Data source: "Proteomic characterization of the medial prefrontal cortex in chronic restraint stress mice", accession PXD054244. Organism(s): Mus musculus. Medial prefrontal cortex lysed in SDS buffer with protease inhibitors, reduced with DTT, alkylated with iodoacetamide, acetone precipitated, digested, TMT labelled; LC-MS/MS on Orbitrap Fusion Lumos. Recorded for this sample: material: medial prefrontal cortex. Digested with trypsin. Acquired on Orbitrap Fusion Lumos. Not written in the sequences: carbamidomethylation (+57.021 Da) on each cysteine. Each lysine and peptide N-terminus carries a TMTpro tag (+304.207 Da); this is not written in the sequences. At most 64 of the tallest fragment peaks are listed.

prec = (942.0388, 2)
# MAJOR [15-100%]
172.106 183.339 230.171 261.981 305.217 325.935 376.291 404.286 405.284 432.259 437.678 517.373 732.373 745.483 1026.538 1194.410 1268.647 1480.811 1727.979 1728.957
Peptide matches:
  VIVEIHGVGQDVASR | fairly high
Modifications: only the fixed ones; Share of listed intensity explained: 41%; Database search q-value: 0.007; Protein match: 1-phosphatidylinositol 4,5-bisphosphate phosphodiesterase delta-1 (Plcd1, Q8R3B1)
Peak assignments: 432.259: y(4) | 732.373: y(7) | 404.286: b(1) | 517.373: b(2) | 745.483: b(4) | 376.291: a(1) | 305.217: intact tag